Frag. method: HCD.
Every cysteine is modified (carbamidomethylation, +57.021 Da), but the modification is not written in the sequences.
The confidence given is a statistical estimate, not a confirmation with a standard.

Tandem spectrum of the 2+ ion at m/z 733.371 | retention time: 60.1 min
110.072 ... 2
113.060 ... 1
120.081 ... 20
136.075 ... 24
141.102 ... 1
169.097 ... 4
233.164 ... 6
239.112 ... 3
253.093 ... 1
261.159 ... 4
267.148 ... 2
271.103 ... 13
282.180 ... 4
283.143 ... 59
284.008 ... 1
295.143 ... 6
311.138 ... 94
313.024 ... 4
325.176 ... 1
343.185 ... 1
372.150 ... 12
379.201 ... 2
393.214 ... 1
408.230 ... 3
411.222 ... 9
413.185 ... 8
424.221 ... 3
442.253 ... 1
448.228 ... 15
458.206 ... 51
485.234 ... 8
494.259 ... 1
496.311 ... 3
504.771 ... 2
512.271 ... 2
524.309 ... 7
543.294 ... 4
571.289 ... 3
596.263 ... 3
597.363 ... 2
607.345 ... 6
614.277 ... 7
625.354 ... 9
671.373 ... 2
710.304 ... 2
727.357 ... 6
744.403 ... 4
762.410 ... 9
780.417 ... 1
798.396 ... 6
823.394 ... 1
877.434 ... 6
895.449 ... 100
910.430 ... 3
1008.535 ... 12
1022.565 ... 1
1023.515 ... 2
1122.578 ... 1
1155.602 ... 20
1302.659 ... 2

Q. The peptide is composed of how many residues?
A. 12 residues long.

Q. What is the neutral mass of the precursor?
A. 1464.727 Da, obtained as 2 × (m/z − 1.00728).

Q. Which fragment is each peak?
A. {"271.103": "y2 +HD", "372.150": "y3 +T", "485.234": "y4 +L", "614.277": "y5 +E", "727.357": "y6 +I", "798.396": "y7 +A", "895.449": "y8 +P", "448.228": "y8++", "1008.535": "y9 +L", "504.771": "y9++", "1155.602": "y10 +F", "1302.659": "y11 +F", "311.138": "b2 +YF", "458.206": "b3 +F", "571.289": "b4 +L", "253.093": "y2-H2O", "596.263": "y5-H2O", "877.434": "y8-H2O", "283.143": "a2", "543.294": "a4", "141.102": "int. PA-CO", "169.097": "int. PA", "233.164": "int. FL-CO", "239.112": "int. TH", "261.159": "int. FL", "267.148": "int. FF-CO", "282.180": "int. LPA", "295.143": "int. FF", "408.230": "int. FFL", "411.222": "int. PAIE", "524.309": "int. PAIEL", "625.354": "int. PAIELT", "110.072": "immonium H", "120.081": "immonium F", "136.075": "immonium Y"}

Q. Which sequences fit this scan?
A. YFFLPAIELTHD - 99%

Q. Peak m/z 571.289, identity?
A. That's b4 at m/z 571.289, in other words the first 4 residues (YFFL), charge 1+.

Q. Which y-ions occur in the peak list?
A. y2, y3, y4, y5, y6, y7, y8, y9, y10 and y11.